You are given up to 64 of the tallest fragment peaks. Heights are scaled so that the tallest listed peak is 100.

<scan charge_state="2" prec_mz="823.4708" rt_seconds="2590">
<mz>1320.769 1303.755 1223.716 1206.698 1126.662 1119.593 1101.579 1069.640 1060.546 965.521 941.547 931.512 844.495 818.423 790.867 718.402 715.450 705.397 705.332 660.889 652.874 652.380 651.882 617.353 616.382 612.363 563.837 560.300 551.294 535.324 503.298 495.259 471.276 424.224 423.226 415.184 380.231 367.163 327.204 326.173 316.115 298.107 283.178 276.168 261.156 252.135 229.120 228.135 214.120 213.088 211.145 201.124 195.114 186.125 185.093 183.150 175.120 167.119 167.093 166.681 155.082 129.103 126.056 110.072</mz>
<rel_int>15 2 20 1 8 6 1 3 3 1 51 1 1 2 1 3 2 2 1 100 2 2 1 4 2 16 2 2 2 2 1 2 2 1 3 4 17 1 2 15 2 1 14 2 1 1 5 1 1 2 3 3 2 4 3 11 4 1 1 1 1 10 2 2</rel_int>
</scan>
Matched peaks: y1 +R 175.120; y2 +T 276.168; y4 +NI 503.298; y5 +I 616.382; y6 +V 715.450; y7 +E 844.495; y8 +P 941.547; y8^2 471.276; y9 +K 1069.640; y9^2 535.324; y10 +G 1126.662; y10^2 563.837; y11 +P 1223.716; y11^2 612.363; y12 +P 1320.769; y12^2 660.889; y13^2 +D 718.402; b2 +PI 211.145; b3 +D 326.173; b4 +P 423.226; b7 +PGK 705.397; y11-17 1206.698; y12-17 1303.755; y12-18^2 651.882; y12-17^2 652.380; a2 183.150; PG internal 155.082; PP-28 internal 167.119; DP-28 internal 185.093; GK internal 186.125; PP internal 195.114; ID-28 internal 201.124; DP internal 213.088; IN internal 228.135; ID internal 229.120; PPG internal 252.135; PGK internal 283.178; VIN internal 327.204; DPPG internal 367.163; PPGK internal 380.231
Candidates, best first:
#1 PIDPPGKPEVINITR, probability 0.99
Modified residues: none; Elemental formula: C74H124N20O22; Backbone bonds with an ion: 12 of 14; From protein: Titin (TTN, Q8WZ42); Location: 21200-21214; Taxon: Homo sapiens; Measured neutral mass: 1644.927 Da; Stretches of unproven order: P1-I2, N12-I13

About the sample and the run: The specimen is from Homo sapiens. Experimental condition: clinical group: histologically normal; time: adult; material: heart; extract: basic reversed-phase peptide fractionation; method: basic reversed-phase fractionation, LTQ Orbitrap Velos; fraction: 18. MS2 fragmentation method: HCD.